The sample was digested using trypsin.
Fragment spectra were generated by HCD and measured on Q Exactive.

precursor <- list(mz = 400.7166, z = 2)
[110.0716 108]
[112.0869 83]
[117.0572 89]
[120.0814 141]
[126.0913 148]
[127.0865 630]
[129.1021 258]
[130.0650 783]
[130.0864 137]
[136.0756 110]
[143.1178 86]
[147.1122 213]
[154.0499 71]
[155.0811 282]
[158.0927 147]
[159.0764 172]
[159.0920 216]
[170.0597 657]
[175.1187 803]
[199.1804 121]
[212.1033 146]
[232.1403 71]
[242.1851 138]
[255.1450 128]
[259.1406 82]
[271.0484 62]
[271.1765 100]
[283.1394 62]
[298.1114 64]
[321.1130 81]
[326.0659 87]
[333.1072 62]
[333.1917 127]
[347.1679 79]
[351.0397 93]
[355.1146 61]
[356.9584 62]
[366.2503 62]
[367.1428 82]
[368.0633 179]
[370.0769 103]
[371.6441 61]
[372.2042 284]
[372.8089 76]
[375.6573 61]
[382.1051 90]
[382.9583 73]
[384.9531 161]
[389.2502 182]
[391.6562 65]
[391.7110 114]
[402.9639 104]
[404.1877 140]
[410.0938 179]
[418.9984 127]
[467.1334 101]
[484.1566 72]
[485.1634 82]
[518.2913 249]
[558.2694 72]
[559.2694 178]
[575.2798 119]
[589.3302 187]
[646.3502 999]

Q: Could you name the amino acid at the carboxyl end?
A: Arginine, written R.

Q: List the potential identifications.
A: GPGAELTR
Chance of being right: 99%

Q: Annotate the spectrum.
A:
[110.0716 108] [?]
[112.0869 83] [immonium R-NH3]
[117.0572 89] [?]
[120.0814 141] [?]
[126.0913 148] [?]
[127.0865 630] [a2+]
[129.1021 258] [?]
[130.0650 783] [?]
[130.0864 137] [?]
[136.0756 110] [?]
[143.1178 86] [?]
[147.1122 213] [?]
[154.0499 71] [?]
[155.0811 282] [b2+]
[158.0927 147] [y1-NH3+]
[159.0764 172] [?]
[159.0920 216] [?]
[170.0597 657] [?]
[175.1187 803] [y1+]
[199.1804 121] [?]
[212.1033 146] [b3+]
[232.1403 71] [?]
[242.1851 138] [?]
[255.1450 128] [a4+]
[259.1406 82] [y2-NH3+]
[271.0484 62] [?]
[271.1765 100] [?]
[283.1394 62] [b4+]
[298.1114 64] [?]
[321.1130 81] [?]
[326.0659 87] [?]
[333.1072 62] [?]
[333.1917 127] [?]
[347.1679 79] [?]
[351.0397 93] [?]
[355.1146 61] [?]
[356.9584 62] [?]
[366.2503 62] [?]
[367.1428 82] [?]
[368.0633 179] [?]
[370.0769 103] [?]
[371.6441 61] [?]
[372.2042 284] [y7++]
[372.8089 76] [?]
[375.6573 61] [?]
[382.1051 90] [?]
[382.9583 73] [?]
[384.9531 161] [?]
[389.2502 182] [y3+]
[391.6562 65] [?]
[391.7110 114] [precursor-H2O++]
[402.9639 104] [?]
[404.1877 140] [?]
[410.0938 179] [?]
[418.9984 127] [?]
[467.1334 101] [?]
[484.1566 72] [?]
[485.1634 82] [?]
[518.2913 249] [y4+]
[558.2694 72] [?]
[559.2694 178] [?]
[575.2798 119] [?]
[589.3302 187] [y5+]
[646.3502 999] [y6+]